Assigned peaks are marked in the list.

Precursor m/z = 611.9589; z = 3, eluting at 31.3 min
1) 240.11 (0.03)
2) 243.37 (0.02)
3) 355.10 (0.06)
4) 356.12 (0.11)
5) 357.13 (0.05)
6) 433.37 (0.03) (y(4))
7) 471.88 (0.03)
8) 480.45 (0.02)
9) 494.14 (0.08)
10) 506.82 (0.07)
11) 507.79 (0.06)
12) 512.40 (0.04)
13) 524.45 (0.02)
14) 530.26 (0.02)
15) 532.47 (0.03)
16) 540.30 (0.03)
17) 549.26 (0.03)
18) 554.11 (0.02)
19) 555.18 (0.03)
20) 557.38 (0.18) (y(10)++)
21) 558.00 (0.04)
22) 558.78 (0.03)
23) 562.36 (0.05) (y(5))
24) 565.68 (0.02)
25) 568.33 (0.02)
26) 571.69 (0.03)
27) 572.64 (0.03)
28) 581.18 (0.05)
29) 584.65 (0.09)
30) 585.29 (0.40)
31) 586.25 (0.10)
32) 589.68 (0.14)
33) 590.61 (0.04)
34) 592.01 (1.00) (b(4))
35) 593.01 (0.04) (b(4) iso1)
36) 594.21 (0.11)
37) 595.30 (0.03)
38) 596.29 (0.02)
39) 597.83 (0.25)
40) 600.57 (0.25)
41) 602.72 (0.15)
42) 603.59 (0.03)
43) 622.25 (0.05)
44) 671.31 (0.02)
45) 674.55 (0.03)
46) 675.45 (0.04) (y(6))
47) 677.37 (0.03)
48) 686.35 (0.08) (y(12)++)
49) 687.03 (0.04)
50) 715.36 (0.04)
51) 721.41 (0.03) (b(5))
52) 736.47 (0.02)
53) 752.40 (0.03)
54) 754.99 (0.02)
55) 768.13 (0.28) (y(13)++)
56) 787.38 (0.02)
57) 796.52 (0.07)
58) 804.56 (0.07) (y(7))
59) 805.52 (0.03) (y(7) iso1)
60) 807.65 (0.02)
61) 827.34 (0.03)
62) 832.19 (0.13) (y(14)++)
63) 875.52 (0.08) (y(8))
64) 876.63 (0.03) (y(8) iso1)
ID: [Carbamyl]-QKYEETHAELEASQK, likely / QK[Carbamyl]YEETHAELEASQK, unlikely
Measured neutral mass: 1832.855 Da

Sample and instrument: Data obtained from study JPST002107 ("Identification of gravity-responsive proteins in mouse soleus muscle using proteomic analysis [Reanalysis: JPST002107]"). Sample from Mus musculus. The sample: strain: C57BL/6J; material: soleus muscle; treatment: hypergravity. Digestion enzyme: trypsin. MS instrument: LTQ Orbitrap Elite. Fragment m/z values are accurate only to about 0.5.